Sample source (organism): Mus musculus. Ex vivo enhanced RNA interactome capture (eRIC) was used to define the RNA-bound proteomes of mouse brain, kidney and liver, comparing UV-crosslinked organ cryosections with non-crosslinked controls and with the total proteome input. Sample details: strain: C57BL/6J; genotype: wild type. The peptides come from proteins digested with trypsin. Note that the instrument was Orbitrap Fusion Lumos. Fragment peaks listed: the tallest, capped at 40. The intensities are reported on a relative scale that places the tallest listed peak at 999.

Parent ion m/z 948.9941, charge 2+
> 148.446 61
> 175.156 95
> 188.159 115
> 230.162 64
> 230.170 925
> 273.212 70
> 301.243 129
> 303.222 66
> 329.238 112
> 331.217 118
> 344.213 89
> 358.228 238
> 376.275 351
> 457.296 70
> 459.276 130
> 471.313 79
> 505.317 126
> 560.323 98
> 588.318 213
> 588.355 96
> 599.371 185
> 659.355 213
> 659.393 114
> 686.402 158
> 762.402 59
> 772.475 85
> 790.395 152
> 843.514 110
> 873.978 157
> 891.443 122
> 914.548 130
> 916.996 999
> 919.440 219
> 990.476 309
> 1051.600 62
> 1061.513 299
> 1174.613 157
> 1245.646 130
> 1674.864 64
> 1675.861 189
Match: (tmt)-TQEAMEAALAM(ox)EK(tmt)
Posterior probability: 0.99
Formula: C74[13C]8H139N17[15N]2O27S2 | Monoisotopic mass: 1895.9738 Da | Error: -0.1 ppm | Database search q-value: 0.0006
Interpreted peaks:
> 148.446 61 <?>
> 175.156 95 <?>
> 188.159 115 <?>
> 230.162 64 <?>
> 230.170 925 <tag ion>
> 273.212 70 <?>
> 301.243 129 <?>
> 303.222 66 <a1>
> 329.238 112 <?>
> 331.217 118 <b1>
> 344.213 89 <?>
> 358.228 238 <?>
> 376.275 351 <y1>
> 457.296 70 <?>
> 459.276 130 <b2>
> 471.313 79 <?>
> 505.317 126 <y2>
> 560.323 98 <a3>
> 588.318 213 <b3>
> 588.355 96 <y3-CH4SO>
> 599.371 185 <?>
> 659.355 213 <b4>
> 659.393 114 <y4-CH4SO>
> 686.402 158 <?>
> 762.402 59 <a5>
> 772.475 85 <y5-CH4SO>
> 790.395 152 <b5>
> 843.514 110 <y6-CH4SO>
> 873.978 157 <?>
> 891.443 122 <a6>
> 914.548 130 <y7-CH4SO>
> 916.996 999 <precursor-CH4SO++>
> 919.440 219 <b6>
> 990.476 309 <b7>
> 1051.600 62 <?>
> 1061.513 299 <b8>
> 1174.613 157 <?>
> 1245.646 130 <?>
> 1674.864 64 <?>
> 1675.861 189 <?>